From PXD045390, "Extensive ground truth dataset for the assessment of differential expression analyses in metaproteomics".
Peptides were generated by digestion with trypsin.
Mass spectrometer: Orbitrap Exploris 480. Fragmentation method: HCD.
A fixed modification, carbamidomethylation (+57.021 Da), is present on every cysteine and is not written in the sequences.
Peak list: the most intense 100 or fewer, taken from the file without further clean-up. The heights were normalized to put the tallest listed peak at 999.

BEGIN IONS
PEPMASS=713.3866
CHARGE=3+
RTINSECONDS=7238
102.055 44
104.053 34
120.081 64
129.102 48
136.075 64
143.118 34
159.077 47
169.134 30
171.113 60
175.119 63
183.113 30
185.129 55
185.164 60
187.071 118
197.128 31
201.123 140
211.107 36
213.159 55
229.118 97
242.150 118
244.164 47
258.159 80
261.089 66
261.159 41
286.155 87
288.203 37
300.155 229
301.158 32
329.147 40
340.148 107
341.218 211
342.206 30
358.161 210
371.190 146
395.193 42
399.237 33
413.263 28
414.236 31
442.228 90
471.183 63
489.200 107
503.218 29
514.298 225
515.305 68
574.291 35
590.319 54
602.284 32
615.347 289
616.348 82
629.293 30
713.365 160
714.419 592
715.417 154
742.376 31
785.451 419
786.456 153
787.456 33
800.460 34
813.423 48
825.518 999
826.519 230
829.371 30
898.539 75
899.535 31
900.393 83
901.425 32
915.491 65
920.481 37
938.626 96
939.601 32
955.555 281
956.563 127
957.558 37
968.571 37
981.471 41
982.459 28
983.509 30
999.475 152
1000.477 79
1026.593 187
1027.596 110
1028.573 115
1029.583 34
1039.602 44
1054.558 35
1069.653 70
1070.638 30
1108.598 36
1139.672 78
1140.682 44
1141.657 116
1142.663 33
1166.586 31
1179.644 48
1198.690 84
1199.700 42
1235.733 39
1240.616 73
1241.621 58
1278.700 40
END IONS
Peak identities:
- 175.119: y1 +R
- 288.203: y2 +L
- 514.298: y4 +PE
- 615.347: y5 +T
- 785.451: y7 +AV
- 898.539: y8 +L
- 955.555: y9 +G
- 1026.593: y10 +A
- 1139.672: y11 +I
- 187.071: b2 +DA
- 300.155: b3 +L
- 371.190: b4 +A
- 442.228: b5 +A
- 829.371: b9
- 999.475: b11 +AV
- 1240.616: b14 +IAG
- 399.237: y3-H2O
- 981.471: b11-H2O
- 159.077: a2
- 414.236: a5
- 242.150: int. IAG
- 341.218: int. VIAG
- 102.055: E immonium
- 301.158: b3 iso1
- 515.305: y4 iso1
- 616.348: y5 iso1
- 786.456: y7 iso1
- 787.456: y7 iso2
- 899.535: y8 iso1
- 956.563: y9 iso1
- 957.558: y9 iso2
- 1000.477: b11 iso1
- 1027.596: y10 iso1
- 1140.682: y11 iso1
- 1241.621: b14 iso1
Possible peptides:
* DALAASQGDAVIAGLAVTPELR | 99%
Chemical formula: C92H156N26O32
Monoisotopic mass: 2137.1379 Da
Error: +0.0 ppm
Share of listed intensity explained: 42%
Backbone bonds with an ion: 14 of 21
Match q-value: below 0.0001
Precursor neutral mass: 2137.138 Da
Order not fixed by the main ion series: D1-A2, S6-D9, A10-V11, A16-V17, P19-E20
Probable second peptide in the scan: EVEMIPLEIVVR (2+, m/z 713.90): b2 229.118, b3 358.161, b4 489.200, b5 602.284, y7 825.518, y10 1198.690